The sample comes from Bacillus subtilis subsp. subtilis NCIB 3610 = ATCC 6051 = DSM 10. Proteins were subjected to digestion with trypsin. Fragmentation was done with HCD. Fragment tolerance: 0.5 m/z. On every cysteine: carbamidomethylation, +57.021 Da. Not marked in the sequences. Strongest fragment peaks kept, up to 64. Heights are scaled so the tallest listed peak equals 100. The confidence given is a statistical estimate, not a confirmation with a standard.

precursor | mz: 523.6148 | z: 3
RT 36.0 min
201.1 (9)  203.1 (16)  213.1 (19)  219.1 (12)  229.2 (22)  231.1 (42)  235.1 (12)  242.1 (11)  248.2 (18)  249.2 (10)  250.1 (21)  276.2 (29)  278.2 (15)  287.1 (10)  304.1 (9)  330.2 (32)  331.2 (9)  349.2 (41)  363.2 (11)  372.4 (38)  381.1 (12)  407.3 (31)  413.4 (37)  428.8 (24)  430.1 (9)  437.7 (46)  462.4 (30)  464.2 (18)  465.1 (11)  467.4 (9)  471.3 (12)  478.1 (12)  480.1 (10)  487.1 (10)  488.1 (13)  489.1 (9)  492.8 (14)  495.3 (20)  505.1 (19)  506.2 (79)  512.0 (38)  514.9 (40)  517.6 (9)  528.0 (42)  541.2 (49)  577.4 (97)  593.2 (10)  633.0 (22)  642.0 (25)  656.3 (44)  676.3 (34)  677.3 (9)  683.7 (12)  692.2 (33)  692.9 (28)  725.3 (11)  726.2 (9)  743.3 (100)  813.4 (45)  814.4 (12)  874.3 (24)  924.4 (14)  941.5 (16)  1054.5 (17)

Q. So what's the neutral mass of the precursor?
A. Neutral mass = 3 × (m/z − 1.00728) = 1567.823 Da.

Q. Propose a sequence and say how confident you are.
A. GQTEVIQHVLDTTK
Confidence: 99%

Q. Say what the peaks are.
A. 577.4 y10++ or y5, 813.4 y7, 528.0 y9++, 349.2 y3, 676.3 y6, 692.2 y12++, 407.3 y7++, 642.0 y11++, 464.2 y4, 248.2 y2, 1054.5 y9, 941.5 y8, 471.3 y8++, 814.4 y7 M+1, 287.1 b3, 677.3 y6 M+1, 517.6 prec-H2O+++

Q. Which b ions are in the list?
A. b3.

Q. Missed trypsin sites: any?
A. There are none.